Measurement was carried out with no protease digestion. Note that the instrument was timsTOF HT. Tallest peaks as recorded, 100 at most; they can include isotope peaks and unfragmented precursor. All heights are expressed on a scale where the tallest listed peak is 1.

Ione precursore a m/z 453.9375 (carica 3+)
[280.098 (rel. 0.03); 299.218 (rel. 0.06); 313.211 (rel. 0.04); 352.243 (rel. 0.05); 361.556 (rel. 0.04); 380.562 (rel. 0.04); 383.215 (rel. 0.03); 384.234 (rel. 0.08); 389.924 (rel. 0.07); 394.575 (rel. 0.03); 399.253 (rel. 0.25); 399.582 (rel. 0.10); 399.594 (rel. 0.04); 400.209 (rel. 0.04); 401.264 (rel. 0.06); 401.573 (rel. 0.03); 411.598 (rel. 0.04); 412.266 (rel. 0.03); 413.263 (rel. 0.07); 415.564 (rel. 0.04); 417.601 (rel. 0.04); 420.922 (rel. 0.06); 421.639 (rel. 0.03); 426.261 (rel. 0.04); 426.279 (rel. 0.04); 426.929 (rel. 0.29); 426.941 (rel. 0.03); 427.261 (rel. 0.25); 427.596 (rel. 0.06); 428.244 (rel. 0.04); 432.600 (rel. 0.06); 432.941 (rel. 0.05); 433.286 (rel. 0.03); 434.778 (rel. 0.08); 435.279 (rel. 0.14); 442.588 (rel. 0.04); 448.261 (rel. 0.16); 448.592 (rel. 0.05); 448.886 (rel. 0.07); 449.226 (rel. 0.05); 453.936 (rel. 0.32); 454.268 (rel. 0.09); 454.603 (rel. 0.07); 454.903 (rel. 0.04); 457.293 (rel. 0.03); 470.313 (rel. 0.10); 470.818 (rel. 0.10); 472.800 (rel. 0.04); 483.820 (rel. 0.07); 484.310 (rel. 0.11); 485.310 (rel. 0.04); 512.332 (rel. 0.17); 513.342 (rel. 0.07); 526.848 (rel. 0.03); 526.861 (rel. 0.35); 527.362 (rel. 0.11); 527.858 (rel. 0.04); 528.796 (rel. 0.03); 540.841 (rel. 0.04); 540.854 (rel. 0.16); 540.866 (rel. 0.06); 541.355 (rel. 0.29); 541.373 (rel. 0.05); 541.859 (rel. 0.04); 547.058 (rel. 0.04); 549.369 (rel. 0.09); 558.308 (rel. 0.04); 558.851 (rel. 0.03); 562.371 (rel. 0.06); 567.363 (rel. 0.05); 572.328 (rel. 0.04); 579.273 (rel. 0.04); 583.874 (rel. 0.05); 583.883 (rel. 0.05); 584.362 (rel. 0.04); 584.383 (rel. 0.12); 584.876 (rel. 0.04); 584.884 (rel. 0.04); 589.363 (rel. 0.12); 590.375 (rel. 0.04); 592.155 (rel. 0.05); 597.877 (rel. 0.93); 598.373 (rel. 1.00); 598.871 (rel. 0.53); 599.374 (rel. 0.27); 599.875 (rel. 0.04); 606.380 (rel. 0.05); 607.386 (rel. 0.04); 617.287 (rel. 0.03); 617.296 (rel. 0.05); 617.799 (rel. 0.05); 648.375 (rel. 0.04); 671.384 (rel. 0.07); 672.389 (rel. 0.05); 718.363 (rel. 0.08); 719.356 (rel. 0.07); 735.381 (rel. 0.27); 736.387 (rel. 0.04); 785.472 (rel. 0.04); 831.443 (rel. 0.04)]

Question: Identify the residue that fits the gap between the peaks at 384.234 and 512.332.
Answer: Observed difference: 128.098. Matching residue: lysine (K). Residue mass: 128.095.

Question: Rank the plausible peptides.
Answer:
* RVQKLSRVINM(+15.99) [0.99]

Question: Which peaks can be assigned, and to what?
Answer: 280.098 is y2, 735.381 is y6, 384.234 is b3, 512.332 is b4, 313.211 is b5^2, 434.778 is b7^2, 484.310 is b8^2, 540.854 is b9^2, 597.877 is b10^2, 671.384 is y6-CH4SO, 718.363 is y6-NH3, 831.443 is y7-NH3, 426.261 is b7-NH3^2, 589.363 is b10-NH3^2, 432.600 is prec-CH4SO^3, 448.261 is prec-NH3^3, 453.936 is prec^3, 448.592 is prec-NH3^3 13C, 454.268 is prec^3 13C, 454.603 is prec^3 13C2, 672.389 is y6-CH4SO 13C, 736.387 is y6 13C

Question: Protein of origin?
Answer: 26S proteasome non-ATPase regulatory subunit 6 (Psmd6, Q99JI4), residues 379 to 389.

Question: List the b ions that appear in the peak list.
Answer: b3, b4, b5, b7, b8, b9 and b10.

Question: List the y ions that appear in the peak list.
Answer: y2 and y6.